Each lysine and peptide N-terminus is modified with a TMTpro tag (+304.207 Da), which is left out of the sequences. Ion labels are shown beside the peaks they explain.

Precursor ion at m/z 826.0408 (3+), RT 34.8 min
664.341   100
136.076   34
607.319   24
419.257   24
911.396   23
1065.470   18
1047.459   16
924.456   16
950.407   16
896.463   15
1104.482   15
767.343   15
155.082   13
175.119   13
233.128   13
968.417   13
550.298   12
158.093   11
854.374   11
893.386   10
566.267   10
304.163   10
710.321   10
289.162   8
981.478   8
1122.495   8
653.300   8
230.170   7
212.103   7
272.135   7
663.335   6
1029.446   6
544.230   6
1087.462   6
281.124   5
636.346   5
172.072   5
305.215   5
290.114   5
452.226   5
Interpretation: not identified
Measured neutral mass: 2475.101 Da

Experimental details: The sample is from Homo sapiens. Proteins were digested with trypsin. Instrument: Orbitrap Exploris 480; fragmentation: HCD.